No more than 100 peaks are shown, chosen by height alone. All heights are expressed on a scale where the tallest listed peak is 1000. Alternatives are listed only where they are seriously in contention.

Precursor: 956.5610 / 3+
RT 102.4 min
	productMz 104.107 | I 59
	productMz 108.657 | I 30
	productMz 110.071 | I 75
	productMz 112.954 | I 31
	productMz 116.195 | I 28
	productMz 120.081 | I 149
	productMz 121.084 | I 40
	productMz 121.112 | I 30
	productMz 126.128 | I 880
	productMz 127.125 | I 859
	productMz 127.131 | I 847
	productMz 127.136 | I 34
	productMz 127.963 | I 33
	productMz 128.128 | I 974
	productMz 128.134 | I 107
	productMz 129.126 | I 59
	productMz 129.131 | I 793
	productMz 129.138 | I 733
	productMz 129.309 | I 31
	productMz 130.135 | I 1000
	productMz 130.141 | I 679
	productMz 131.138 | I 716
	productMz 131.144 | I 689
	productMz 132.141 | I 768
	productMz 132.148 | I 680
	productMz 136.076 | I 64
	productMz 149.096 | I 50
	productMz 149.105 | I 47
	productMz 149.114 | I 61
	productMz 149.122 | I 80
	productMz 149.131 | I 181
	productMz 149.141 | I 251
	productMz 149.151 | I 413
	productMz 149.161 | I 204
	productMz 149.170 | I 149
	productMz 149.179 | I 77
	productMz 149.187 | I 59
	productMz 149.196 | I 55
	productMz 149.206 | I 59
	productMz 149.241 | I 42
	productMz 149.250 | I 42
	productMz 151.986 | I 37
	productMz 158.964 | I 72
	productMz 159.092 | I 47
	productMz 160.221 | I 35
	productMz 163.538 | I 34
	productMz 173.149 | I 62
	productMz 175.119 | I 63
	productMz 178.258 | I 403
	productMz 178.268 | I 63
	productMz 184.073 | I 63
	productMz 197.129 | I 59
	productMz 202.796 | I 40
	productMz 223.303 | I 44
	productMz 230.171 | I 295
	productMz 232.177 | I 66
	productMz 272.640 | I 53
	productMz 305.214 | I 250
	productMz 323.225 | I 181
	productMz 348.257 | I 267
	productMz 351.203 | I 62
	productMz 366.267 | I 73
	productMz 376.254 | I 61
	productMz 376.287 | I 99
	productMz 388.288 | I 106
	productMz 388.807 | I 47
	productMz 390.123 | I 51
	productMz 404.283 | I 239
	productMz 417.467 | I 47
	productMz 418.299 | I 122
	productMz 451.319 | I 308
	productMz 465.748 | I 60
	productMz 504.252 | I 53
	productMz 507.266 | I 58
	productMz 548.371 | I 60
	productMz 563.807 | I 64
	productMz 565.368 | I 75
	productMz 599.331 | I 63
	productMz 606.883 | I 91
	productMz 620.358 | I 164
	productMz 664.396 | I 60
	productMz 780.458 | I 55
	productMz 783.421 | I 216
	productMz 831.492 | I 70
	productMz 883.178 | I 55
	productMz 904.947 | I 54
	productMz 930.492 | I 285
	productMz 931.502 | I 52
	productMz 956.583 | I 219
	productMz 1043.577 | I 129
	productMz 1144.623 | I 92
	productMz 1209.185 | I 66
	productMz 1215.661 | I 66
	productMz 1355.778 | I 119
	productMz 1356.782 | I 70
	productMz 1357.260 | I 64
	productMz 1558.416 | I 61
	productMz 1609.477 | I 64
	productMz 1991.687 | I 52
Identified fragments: tag reporter at 130.135; tag reporter at 128.128; tag reporter at 126.128; tag reporter at 127.125; tag reporter at 127.131; tag reporter at 129.131; tag reporter at 132.141; tag reporter at 129.138; tag reporter at 131.138; tag reporter at 131.144; tag reporter at 132.148; tag reporter at 130.141; y1 at 451.319; b5 at 930.492; whole tag at 305.214; b1 at 404.283; b4 at 783.421; b3 at 620.358; imm(F) at 120.081; b6 at 1043.577; tag reporter at 128.134; a1 at 376.287; b7 at 1144.623; y5(2+) at 606.883; y2 at 565.368; b8 at 1215.661; b16(2+) at 1209.185; imm(Y) at 136.076; y6(2+) at 664.396; tag reporter at 129.126; y4 at 780.458; b5 isotope at 931.502; imm(F) isotope at 121.084; tag reporter at 127.136
Rank 1: [TMTpro]-VSEYFLTALIVDK[TMTpro]NTNK[TMTpro] (99%)
Modifications: a TMTpro tag on the N-terminus, a TMTpro tag on K13 and a TMTpro tag on K17 | Share of listed intensity explained: 68% | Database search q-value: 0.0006 | From protein: Cadherin-5 (Cdh5, P55284) | Location: 111-127 | Species: Mus musculus | Order not shown by the fragments: S2-E3, L9-V11, N14-T15

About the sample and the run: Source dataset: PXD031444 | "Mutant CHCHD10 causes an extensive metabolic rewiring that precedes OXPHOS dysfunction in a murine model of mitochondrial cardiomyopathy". In terms of species, the sample is from Mus musculus. Recorded for this sample: material: heart. Digestion protease: trypsin. Fragmentation was carried out by HCD, with Orbitrap Fusion Lumos as the instrument.